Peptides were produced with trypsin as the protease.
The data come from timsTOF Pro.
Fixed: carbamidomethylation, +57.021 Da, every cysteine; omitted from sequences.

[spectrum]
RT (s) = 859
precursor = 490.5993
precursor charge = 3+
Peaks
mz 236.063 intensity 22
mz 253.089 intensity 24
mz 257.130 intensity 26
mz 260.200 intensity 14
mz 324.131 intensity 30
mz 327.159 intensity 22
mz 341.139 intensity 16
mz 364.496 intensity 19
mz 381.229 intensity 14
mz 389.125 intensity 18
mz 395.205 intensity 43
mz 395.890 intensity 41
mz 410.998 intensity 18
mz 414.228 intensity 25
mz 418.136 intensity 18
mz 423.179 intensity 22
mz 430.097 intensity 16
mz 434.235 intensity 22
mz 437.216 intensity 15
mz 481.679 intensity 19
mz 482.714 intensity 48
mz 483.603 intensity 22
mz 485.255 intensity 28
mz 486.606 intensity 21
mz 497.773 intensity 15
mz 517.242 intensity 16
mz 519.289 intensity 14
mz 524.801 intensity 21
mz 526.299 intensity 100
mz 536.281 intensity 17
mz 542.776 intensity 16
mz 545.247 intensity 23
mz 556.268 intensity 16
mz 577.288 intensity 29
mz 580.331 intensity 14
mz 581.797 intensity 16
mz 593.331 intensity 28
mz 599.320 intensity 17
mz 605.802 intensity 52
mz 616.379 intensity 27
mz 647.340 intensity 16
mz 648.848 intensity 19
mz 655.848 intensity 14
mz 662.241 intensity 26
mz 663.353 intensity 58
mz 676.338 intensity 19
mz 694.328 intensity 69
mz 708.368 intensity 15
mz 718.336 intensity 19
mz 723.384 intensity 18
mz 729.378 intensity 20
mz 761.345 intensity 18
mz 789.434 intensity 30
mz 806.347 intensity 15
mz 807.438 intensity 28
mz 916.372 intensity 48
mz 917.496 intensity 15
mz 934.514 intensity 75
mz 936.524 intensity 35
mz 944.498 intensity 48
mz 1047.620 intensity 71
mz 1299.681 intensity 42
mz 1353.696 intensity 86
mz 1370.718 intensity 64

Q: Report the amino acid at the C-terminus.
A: That is lysine (K).

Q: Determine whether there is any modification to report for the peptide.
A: No, none to report.

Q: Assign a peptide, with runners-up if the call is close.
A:
- VADHIGTIHHEIK [99%]

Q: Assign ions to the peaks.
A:
260.200 → y2
526.299 → y4
663.353 → y5
934.514 → y8
1299.681 → y11
1370.718 → y12
536.281 → b5
807.438 → b8
944.498 → b9
605.802 → b11²⁺
917.496 → y8-NH3
1353.696 → y12-NH3
676.338 → b7-H2O
789.434 → b8-H2O
324.131 → int. ADH
437.216 → int. ADHI

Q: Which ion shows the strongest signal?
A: m/z 526.299, ion y4, the last 4 residues (HEIK), charge 1+.

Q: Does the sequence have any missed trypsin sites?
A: Zero.

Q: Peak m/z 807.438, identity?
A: The annotation at m/z 807.438 is b8, which stands for the first 8 residues (VADHIGTI), charge 1+.

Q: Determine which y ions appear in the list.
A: y2, y4, y5, y8, y11 and y12.